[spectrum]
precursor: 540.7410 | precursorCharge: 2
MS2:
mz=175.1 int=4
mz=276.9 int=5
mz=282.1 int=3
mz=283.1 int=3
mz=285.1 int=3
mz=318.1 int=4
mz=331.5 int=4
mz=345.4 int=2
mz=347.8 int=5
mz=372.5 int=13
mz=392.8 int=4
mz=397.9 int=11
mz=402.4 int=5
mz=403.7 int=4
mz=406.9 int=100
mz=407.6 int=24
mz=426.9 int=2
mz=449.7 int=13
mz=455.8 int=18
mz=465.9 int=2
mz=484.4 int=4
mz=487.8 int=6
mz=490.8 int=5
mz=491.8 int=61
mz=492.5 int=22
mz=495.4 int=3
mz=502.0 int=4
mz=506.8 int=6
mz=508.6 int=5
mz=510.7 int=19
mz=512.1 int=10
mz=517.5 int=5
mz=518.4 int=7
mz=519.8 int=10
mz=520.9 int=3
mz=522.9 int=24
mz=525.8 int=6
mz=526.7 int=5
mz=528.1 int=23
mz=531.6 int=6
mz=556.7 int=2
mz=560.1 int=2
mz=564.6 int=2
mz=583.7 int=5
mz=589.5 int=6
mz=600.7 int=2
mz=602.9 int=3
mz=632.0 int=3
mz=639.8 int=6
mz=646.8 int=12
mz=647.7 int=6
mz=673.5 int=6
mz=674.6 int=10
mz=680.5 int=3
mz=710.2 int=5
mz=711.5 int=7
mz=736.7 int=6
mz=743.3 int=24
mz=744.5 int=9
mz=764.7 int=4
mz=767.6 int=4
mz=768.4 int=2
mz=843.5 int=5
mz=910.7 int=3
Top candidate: VAS(ph)PEN(deam)GAVR
Chance of being right: 99%
Mods: phosphorylation on S3 and deamidation on N6
Theoretical neutral mass: 1079.4649 Da
Share of listed intensity explained: 28%
Annotated peaks: 646.8 = y6, 372.5 = y7 2+, 910.7 = y8, 564.6 = b5, 736.7 = b7, 406.9 = y8-H3PO4 2+, 407.6 = a4, 647.7 = y6 isotope

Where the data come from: organism=Arabidopsis thaliana. Sample details: strain: Columbia-0; genotype: wild type; time: 10 d growth, 5 min treatment; medium: modified Murashige and Skoog liquid medium with 1% sucrose; extract: soluble fraction, phosphopeptides enriched by TiO2; fraction: SCX fraction 5. Spectra were acquired on LTQ Orbitrap. The fragment scans are low resolution (about ±0.5 m/z).